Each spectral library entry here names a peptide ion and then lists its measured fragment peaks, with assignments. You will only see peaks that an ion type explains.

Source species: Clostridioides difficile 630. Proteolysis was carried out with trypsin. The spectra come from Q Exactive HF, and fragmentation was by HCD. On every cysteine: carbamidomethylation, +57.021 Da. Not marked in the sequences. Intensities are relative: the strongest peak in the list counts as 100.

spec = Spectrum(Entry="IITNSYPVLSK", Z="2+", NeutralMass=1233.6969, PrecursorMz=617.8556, peaks=[(129.103, 44, "y1-H2O"), (130.087, 9, "y1-NH3"), (136.076, 25, "imm Y"), (147.113, 19, "y1"), (169.133, 9, "internal PV-CO"), (187.144, 7, "internal IT-CO"), (197.128, 12, "internal PV"), (199.181, 100, "a2"), (201.123, 3, "internal LS"), (215.139, 10, "internal IT"), (216.098, 12, "internal TN"), (216.134, 6, "y2-H2O"), (227.175, 29, "b2"), (234.145, 17, "y2"), (285.119, 8, "internal TNS-H2O"), (303.129, 7, "internal TNS"), (310.212, 11, "b3-H2O"), (329.219, 3, "y3-H2O"), (347.230, 15, "y3"), (365.144, 2, "internal NSY"), (397.245, 8, "internal PVLS"), (525.341, 3, "y5-H2O"), (543.352, 65, "y5"), (706.414, 15, "y6"), (793.444, 20, "y7"), (890.466, 2, "y8-NH3"), (907.494, 13, "y8"), (990.521, 2, "y9-H2O"), (991.511, 8, "y9-NH3"), (1008.537, 54, "y9"), (1121.611, 6, "y10")])
Posterior probability: 0.99

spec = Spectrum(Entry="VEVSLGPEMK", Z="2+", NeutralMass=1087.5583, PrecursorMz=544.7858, peaks=[(102.055, 10, "imm E"), (104.053, 1, "imm M"), (127.087, 1, "internal GP-CO"), (129.103, 11, "y1-H2O"), (130.086, 3, "y1-NH3"), (147.113, 9, "y1"), (155.082, 2, "internal GP"), (159.112, 3, "internal VS-CO"), (187.108, 6, "internal VS"), (201.123, 93, "a2"), (211.107, 2, "b2-H2O"), (227.102, 5, "internal PE"), (229.118, 100, "b2"), (260.144, 2, "y2-H2O"), (268.164, 1, "internal LGP"), (278.154, 21, "y2"), (284.125, 17, "internal GPE"), (328.187, 6, "b3"), (358.145, 3, "internal PEM"), (397.209, 6, "b4-H2O"), (415.163, 6, "internal GPEM"), (504.249, 25, "y4"), (561.270, 57, "y5"), (674.354, 26, "y6"), (761.386, 65, "y7"), (842.441, 6, "y8-H2O"), (860.455, 74, "y8"), (989.498, 14, "y9")])
Posterior probability: 0.99

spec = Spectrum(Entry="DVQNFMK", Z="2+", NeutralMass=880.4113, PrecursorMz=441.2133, peaks=[(101.071, 4, "imm Q"), (104.053, 3, "imm M"), (120.081, 20, "imm F"), (129.102, 17, "y1-H2O"), (130.087, 10, "y1-NH3"), (147.113, 15, "y1"), (187.108, 100, "a2"), (215.103, 5, "b2"), (234.123, 4, "internal NF-CO"), (243.109, 9, "internal QN"), (262.119, 4, "internal NF"), (278.153, 12, "y2"), (390.177, 9, "internal QNF"), (393.161, 2, "internal NFM"), (425.221, 7, "y3"), (521.221, 2, "internal QNFM"), (522.236, 3, "y4-NH3"), (539.266, 9, "y4"), (650.299, 25, "y5-NH3"), (667.324, 18, "y5")])
Posterior probability: 0.99

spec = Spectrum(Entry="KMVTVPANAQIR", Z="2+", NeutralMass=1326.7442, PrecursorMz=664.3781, peaks=[(175.119, 11, "y1"), (260.142, 4, "b2"), (341.205, 7, "b3-H2O"), (359.211, 9, "b3"), (442.249, 5, "b4-H2O"), (460.258, 6, "b4"), (531.333, 4, "a5"), (541.318, 9, "b5-H2O"), (559.328, 9, "b5"), (769.432, 100, "y7"), (868.503, 15, "y8"), (969.549, 34, "y9"), (1068.619, 31, "y10"), (1199.662, 15, "y11")])
Posterior probability: 0.99